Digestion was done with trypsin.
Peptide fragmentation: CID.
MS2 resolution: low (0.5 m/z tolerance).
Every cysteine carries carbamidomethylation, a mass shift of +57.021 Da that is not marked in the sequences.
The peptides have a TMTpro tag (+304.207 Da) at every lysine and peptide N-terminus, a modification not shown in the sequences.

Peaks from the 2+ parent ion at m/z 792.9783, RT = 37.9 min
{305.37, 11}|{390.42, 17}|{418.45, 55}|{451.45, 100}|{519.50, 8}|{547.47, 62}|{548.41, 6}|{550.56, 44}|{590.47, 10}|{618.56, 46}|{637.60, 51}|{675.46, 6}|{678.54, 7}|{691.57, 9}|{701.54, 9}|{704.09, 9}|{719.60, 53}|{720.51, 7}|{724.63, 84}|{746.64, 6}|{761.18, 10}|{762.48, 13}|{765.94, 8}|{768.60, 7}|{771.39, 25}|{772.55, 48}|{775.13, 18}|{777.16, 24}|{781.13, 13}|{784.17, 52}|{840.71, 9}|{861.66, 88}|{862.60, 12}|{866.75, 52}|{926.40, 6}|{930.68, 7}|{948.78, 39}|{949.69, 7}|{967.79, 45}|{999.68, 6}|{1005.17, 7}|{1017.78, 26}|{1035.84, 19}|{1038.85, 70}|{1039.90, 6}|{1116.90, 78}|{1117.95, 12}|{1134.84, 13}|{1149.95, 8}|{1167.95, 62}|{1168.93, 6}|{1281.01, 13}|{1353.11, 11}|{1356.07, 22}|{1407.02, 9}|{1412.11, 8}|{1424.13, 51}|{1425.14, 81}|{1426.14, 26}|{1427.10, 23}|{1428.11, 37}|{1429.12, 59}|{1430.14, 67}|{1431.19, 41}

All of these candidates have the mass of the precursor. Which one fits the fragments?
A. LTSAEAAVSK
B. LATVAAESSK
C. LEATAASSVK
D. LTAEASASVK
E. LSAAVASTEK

C fits best. b and y ion matches: 8 for A, 6 for B, 17 for C, 12 for D and 7 for E.

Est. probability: 0.99
Ion assignments:
| m/z | ion |
|---|---|
| 451.45 | y1 |
| 861.66 | b6 |
| 724.63 | y4 |
| 1038.85 | y8 |
| 547.47 | b2 |
| 1167.95 | y9 |
| 418.45 | b1 |
| 719.60 | b4 |
| 866.75 | y6 |
| 784.17 | precursor-H2O²⁺ |
| 637.60 | y3 |
| 618.56 | b3 |
| 967.79 | y7 |
| 550.56 | y2 |
| 948.78 | b7 |
| 1017.78 | b8-H2O |
| 1035.84 | b8 |
| 390.42 | a1 |
| 1134.84 | b9 |
| 862.60 | b6 M+1 |
| 590.47 | a3 |
| 701.54 | b4-H2O |
| 691.57 | a4 |
| 519.50 | a2 |
| 930.68 | b7-H2O |
| 720.51 | b4 M+1 |
| 1039.90 | y8 M+1 |
| 548.41 | b2 M+1 |
| 1168.93 | y9 M+1 |